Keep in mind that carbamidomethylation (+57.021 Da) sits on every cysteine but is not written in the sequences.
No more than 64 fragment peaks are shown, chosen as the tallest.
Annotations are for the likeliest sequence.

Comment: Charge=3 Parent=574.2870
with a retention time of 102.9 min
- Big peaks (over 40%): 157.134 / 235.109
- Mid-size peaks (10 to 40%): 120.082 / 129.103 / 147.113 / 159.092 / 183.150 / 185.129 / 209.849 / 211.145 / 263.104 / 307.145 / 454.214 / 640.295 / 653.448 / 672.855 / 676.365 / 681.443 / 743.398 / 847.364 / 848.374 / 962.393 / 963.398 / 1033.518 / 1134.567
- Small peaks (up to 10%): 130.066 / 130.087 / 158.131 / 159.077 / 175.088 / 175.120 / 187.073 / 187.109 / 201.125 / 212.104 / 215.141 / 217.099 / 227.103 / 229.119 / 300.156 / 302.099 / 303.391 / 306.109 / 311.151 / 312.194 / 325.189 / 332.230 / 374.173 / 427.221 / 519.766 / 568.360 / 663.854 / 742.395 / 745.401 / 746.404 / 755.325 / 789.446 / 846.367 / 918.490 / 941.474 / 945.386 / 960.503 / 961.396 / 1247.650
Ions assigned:
mz,ion
147.113,y1
332.230,y3
676.365,y7
789.446,y8
918.490,y9
1033.518,y10
1134.567,y11
1247.650,y12
672.855,y13 2+
263.104,b2
129.103,y1-H2O
130.087,y1-NH3
663.854,y13-H2O 2+
235.109,a2
312.194,internal PLT
325.189,internal NPL
427.221,internal PLTD
120.082,immonium F
Peptide candidates:
1. DFNPLTDELTGADGKK - 99%
Modified residues: none; Chemical formula: C74H117N19O28; From protein: Aconitate hydratase, mitochondrial (mAcon1, Q9VIE8); Protein's organism: Drosophila melanogaster; Measured neutral mass: 1719.839 Da; Termini: one end was not made by the enzyme; Residues whose order the peaks leave open: D1-F2, T10-D13, G14-K15

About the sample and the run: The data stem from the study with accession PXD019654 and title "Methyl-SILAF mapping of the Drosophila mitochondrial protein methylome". The biological source of the sample is Drosophila melanogaster. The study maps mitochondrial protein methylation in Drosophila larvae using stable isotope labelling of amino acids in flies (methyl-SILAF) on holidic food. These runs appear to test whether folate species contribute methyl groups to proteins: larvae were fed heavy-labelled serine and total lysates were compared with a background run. The digesting enzyme was trypsin. Note that fragmentation was by HCD.